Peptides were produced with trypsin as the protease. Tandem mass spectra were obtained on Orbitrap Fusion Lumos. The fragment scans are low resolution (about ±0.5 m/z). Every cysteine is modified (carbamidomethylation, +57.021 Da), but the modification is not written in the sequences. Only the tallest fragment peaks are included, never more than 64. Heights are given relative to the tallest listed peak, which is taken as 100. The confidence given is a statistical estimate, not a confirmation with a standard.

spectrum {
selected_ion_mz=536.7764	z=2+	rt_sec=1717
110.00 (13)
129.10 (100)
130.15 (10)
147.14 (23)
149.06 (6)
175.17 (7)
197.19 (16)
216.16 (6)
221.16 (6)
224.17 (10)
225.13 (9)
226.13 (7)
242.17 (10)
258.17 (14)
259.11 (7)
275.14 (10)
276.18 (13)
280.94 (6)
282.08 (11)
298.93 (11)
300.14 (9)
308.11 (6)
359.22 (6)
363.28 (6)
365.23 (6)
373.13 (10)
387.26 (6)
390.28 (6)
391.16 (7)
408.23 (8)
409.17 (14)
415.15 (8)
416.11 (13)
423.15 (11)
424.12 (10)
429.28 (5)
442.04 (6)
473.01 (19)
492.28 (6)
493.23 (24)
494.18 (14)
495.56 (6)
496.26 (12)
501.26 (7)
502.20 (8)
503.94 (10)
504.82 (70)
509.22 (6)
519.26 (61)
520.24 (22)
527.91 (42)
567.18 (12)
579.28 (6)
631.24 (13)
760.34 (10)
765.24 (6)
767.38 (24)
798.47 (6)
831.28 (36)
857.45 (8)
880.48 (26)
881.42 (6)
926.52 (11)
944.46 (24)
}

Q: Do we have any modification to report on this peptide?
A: Yes; oxidation on M7.

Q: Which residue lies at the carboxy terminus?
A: The residue is lysine (K).

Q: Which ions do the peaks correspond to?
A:
147.14	y1
276.18	y2
423.15	y3
494.18	y4
631.24	y5
760.34	y6
831.28	y7
416.11	y7++
944.46	y8
242.17	b2
579.28	b5
129.10	y1-H2O
258.17	y2-H2O
224.17	b2-H2O
527.91	p-H2O++
110.00	Imm-H

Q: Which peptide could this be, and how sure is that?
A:
1. KLAEHAM(+15.99)EK 0.99

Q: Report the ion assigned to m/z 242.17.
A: The peak at m/z 242.17 belongs to b2, i.e. the first 2 residues (KL), charge 1+.

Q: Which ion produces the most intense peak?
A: The ion y1-H2O gives the peak at m/z 129.10; it corresponds to the last residue (K), charge 1+ after loss of water.

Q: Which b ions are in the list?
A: b2 and b5.